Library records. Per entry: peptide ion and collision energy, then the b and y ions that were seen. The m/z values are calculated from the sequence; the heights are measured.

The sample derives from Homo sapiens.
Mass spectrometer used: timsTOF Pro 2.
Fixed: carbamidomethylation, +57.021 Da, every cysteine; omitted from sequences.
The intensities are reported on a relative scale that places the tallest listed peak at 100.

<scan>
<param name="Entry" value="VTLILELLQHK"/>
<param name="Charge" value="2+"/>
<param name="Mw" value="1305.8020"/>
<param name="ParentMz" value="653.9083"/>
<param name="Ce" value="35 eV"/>
<peak_mz>284.172 314.207 412.230 427.292 525.314 540.376 638.398 669.418 767.441 782.502 880.525 993.609 1106.693 1207.741</peak_mz>
<i>61 68 59 33 100 12 95 33 32 12 72 28 29 54</i>
<label>"y2" "b3" "y3" "b4" "y4" "b5" "y5" "b6" "y6" "b7" "y7" "y8" "y9" "y10"</label>
</scan>

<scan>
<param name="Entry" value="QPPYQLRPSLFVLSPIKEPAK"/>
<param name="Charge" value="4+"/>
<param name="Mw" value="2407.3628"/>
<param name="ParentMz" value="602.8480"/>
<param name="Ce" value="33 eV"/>
<peak_mz>315.203 391.742 444.245 572.340 685.424 782.477 869.509 982.593 1081.662 1228.730</peak_mz>
<i>25 100 24 31 27 31 27 13 15 40</i>
<label>"y3" "y7²⁺" "y4" "y5" "y6" "y7" "y8" "y9" "y10" "y11"</label>
</scan>

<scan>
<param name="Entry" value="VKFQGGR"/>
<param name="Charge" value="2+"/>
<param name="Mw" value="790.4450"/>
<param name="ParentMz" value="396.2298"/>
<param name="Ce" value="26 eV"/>
<peak_mz>289.162 375.239 417.220 560.319 564.289 692.384</peak_mz>
<i>12 6 19 5 100 7</i>
<label>"y3" "b3" "y4" "b5" "y5" "y6"</label>
</scan>